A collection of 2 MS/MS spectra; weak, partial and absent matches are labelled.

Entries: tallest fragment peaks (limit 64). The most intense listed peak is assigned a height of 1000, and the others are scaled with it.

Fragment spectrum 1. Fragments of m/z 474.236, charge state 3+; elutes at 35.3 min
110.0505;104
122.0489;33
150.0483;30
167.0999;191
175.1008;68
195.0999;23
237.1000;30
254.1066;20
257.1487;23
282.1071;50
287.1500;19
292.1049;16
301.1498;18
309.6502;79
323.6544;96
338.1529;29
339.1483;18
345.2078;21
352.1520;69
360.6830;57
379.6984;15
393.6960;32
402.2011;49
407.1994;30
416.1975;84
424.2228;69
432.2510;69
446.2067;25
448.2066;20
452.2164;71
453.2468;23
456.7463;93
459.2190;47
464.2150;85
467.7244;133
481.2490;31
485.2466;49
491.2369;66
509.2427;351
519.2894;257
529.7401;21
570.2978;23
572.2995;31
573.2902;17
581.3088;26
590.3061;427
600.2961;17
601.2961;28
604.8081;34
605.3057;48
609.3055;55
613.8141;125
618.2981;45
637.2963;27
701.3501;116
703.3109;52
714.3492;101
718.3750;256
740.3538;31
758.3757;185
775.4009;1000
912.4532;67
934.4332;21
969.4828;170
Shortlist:
- (cam)-HSGIGHGQASSAVR (fair)
- H(cam)SGIGHGQASSAVR (speculative)
The peaks do not settle the modification site.
Fragment assignments, assuming the first: y4 (432.2510) | y5 +S (519.2894) | y7 +QA (718.3750) | y8 +G (775.4009) | y9 +H (912.4532) | y10 +G (969.4828) | y10^2+ (485.2466) | y12^2+ +GI (570.2978) | y13^2+ +S (613.8141) | b4 (452.2164) | b5 +G (509.2427) | b6^2+ +H (323.6544) | b7 +G (703.3109) | b8^2+ +Q (416.1975) | y6-NH3 (573.2902) | y6-NH3^2+ (287.1500) | y7-NH3 (701.3501) | y8-NH3 (758.3757) | y8-NH3^2+ (379.6984) | y13-H2O^2+ (604.8081) | y13-NH3^2+ (605.3057) | b5-H2O (491.2369) | b11-H2O^2+ (529.7401) | a5 (481.2490)

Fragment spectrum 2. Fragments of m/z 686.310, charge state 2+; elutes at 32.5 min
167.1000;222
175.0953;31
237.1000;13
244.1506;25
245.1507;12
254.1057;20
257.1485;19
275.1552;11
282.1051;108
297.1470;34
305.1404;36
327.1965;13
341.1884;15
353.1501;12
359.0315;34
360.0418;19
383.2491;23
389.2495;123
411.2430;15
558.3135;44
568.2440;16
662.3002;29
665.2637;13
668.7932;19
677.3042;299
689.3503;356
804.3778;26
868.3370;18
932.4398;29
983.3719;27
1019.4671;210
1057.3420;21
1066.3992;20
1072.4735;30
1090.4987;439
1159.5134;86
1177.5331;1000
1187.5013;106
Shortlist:
- H(cam)SASQDGQDTIR (fair)
- (cam)-HSASQDGQDTIR (speculative)
The peaks do not settle the modification site.
Fragment assignments, assuming the first: y3 +TIR (389.2495) | y6 +GQD (689.3503) | y7 +D (804.3778) | y8 +Q (932.4398) | y9 +S (1019.4671) | y10 +A (1090.4987) | y11 +S (1177.5331) | b3 +H(cam)SA (353.1501) | b5 +SQ (568.2440) | b8 +DGQ (868.3370) | b9 +D (983.3719) | y10-H2O (1072.4735) | y11-H2O (1159.5134) | b6-H2O (665.2637) | b10-H2O (1066.3992) | precursor-H2O^2+ (677.3042)

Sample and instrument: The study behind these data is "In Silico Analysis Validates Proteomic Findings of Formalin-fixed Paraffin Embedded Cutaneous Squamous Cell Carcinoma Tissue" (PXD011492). The specimen is from Homo sapiens. Sample conditions: material: skin tissue, formalin-fixed paraffin-embedded, laser-capture microdissected; clinical group: normal skin. Digestion of the proteins employed trypsin. The data come from LTQ Orbitrap.